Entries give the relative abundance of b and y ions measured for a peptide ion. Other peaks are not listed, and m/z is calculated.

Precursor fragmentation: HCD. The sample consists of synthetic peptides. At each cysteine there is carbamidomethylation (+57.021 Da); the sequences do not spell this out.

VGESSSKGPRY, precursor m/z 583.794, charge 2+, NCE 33
157.10	160 b2
182.08	50 y1
286.14	80 b3
435.24	80 y3
441.23	310 y8(2+)
492.26	560 y4
493.26	180 b10(2+)
505.75	280 y9(2+)
534.26	1000 y10(2+)
620.35	170 y5
707.38	270 y6
794.42	380 y7
881.45	480 y8
1010.49	120 y9
1067.51	300 y10

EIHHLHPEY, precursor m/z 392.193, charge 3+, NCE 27
182.08	1000 y1
380.19	80 b3
384.20	100 b6(2+)
398.19	50 y6(2+)
408.18	180 y3
432.73	90 b7(2+)
466.72	80 y7(2+)
497.25	90 b8(2+)
517.25	50 b4
630.34	90 b5
767.39	100 b6
795.38	50 y6

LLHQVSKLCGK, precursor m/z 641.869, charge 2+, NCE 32
147.11	40 y1
204.13	110 y2
227.18	20 b2
364.16	190 y3
364.23	300 b3
460.26	40 y8(2+)
477.25	100 y4
492.29	110 b4
528.78	1000 y9(2+)
585.33	140 y10(2+)
591.36	80 b5
605.34	50 y5
678.39	20 b6
692.38	210 y6
791.44	280 y7
806.49	20 b7
919.50	220 y8
1056.56	90 y9
1079.60	20 b9

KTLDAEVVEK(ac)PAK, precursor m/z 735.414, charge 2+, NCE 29
147.11	194 y1
218.15	31 y2
230.15	184 b2
315.20	1000 y3
343.23	122 b3
458.26	316 b4
485.31	418 y4
529.30	61 b5
614.35	265 y5
658.34	71 b6
713.42	500 y6
757.41	265 b7
812.49	408 y7
856.48	174 b8
941.53	459 y8
985.52	265 b9
1012.57	694 y9
1127.59	520 y10
1155.63	541 b10
1240.68	796 y11
1323.72	184 b12
1341.73	684 y12

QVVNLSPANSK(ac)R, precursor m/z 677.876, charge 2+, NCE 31
175.12	60 y1
228.13	350 b2
327.20	140 b3
345.22	10 y2
357.70	60 y6(2+)
401.21	10 y7(2+)
432.26	40 y3
441.25	60 b4
546.30	50 y4
554.33	30 b5
617.34	40 y5
641.36	10 b6
714.39	1000 y6
801.42	910 y7
914.51	250 y8
1028.55	580 y9
1127.62	610 y10

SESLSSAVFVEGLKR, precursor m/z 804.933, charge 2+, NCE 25
175.12	150 y1
217.08	190 b2
303.21	70 y2
304.11	370 b3
416.30	20 y3
417.20	100 b4
473.32	250 y4
504.23	110 b5
509.81	20 y9(2+)
553.32	80 y10(2+)
591.26	40 b6
596.84	240 y11(2+)
602.36	270 y5
653.38	190 y12(2+)
662.30	110 b7
696.90	690 y13(2+)
701.43	290 y6
761.37	90 b8
848.50	1000 y7
908.44	50 b9
947.57	630 y8
1007.50	40 b10
1018.60	370 y9
1105.64	490 y10
1136.55	30 b11
1192.67	700 y11
1305.75	70 y12
1392.78	120 y13
1434.75	10 b14

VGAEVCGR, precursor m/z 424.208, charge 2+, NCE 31
157.10	300 b2
175.12	40 y1
228.13	80 b3
232.14	70 y2
246.12	20 y4(2+)
357.18	40 b4
392.17	210 y3
491.24	390 y4
620.28	280 y5
691.32	290 y6
748.34	1000 y7

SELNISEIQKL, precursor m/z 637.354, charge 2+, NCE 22
132.10	30 y1
217.08	680 b2
260.20	380 y2
330.17	220 b3
388.26	160 y3
444.21	310 b4
472.77	10 y8(2+)
501.34	120 y4
529.32	380 y9(2+)
557.29	480 b5
571.81	130 b10(2+)
593.84	20 y10(2+)
630.38	130 y5
644.33	60 b6
717.41	1000 y6
773.37	100 b7
830.50	300 y7
886.45	120 b8
944.54	520 y8
1014.51	220 b9
1057.63	380 y9
1142.61	40 b10